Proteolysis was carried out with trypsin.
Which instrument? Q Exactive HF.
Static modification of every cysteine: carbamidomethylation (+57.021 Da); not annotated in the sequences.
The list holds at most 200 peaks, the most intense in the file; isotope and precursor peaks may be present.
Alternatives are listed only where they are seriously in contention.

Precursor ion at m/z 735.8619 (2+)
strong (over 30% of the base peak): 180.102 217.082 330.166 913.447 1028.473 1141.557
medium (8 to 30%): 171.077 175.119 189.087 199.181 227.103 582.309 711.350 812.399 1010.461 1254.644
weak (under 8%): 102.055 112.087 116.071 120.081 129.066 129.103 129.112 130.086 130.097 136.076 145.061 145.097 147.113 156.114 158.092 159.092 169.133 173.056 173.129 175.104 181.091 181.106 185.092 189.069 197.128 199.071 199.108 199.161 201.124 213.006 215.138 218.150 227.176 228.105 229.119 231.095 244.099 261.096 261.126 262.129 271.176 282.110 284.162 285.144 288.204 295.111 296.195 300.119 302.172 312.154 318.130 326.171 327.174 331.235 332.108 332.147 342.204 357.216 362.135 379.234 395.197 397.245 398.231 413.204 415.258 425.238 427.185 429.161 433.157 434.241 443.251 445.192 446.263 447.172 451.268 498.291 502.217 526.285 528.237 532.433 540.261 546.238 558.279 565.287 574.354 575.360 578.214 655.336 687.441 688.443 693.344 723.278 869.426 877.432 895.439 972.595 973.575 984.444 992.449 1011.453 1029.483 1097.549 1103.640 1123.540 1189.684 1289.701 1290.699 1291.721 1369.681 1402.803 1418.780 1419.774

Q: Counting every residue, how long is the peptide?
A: Residue count: 12.

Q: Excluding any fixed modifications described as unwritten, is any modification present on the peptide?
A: No reportable modification.

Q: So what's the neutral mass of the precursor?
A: With 1.00728 as the proton mass, (m/z − 1.00728) × 2 = 1469.709 Da.

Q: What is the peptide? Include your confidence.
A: TDLIDTTEMYLR (99%)

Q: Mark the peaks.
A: 1028.47 [y8], 217.08 [b2], 330.17 [b3], 1141.56 [y9], 913.45 [y7], 199.18 [internal LI-CO], 812.40 [y6], 175.12 [y1], 189.09 [a2], 582.31 [y4], 711.35 [y5], 1254.64 [y10], 1010.46 [y8-H2O], 302.17 [a3], 451.27 [y3], 229.12 [internal DL], 312.15 [b3-H2O], 227.18 [internal LI], 342.20 [internal DLI], 201.12 [internal DL-CO], 288.20 [y2], 415.26 [a4], 443.25 [b4], 1123.54 [y9-H2O], 447.17 [internal DTTE], 1029.48 [y8 iso1], 271.18 [y2-NH3], 136.08 [Imm-Y], 300.12 [internal DTT-H2O], 158.09 [y1-NH3], 434.24 [y3-NH3], 558.28 [b5], 895.44 [y7-H2O], 295.11 [internal MY], 565.29 [y4-NH3], 1369.68 [y11], 425.24 [b4-H2O], 693.34 [y5-H2O], 318.13 [internal DTT], 102.06 [Imm-E], 112.09 [Imm-R-NH3], 332.15 [internal TTE], 199.07 [b2-H2O], 129.11 [Imm-R]
Further peaks fit a co-eluting peptide: IM[Oxidation]PEVSLQTSEWVLKDLAK, 3+, precursor 735.06. Ions: 147.11 [y1], 218.15 [y2], 261.13 [b2], 331.24 [y3], 446.26 [y4], 574.35 [y5], 687.44 [y6], 972.60 [y8]